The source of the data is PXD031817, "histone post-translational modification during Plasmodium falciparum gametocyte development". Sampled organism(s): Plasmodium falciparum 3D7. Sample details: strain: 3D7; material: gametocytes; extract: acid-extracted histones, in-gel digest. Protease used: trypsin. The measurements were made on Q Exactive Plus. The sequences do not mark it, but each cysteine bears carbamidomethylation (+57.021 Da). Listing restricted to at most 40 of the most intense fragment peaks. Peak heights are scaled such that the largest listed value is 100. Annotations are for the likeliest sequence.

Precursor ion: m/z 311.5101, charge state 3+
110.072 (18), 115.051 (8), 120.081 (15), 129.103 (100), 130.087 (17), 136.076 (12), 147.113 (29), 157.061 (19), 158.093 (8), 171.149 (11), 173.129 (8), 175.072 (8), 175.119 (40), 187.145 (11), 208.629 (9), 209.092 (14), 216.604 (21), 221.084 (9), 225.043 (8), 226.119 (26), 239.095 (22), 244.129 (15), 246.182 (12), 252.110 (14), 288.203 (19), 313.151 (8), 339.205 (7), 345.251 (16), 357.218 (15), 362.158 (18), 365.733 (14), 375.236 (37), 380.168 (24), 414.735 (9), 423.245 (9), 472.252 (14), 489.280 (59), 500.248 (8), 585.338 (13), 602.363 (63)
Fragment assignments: y_1-NH3 158.093, a_2 175.072, y_1 175.119, internal-DK 244.129, y_2 288.203, b_3-H2O 313.151, y_6^2 365.733, y_3 375.236, y_7-NH3^2 414.735, y_7^2 423.245, y_4-NH3 472.252, y_4 489.280, y_5-NH3 585.338, y_5 602.363
Ranked matches:
#1 SDKINSLR: confident, 99%
Taxon: Plasmodium falciparum
Observed mass: 931.508 Da
Residues the ladder does not order: none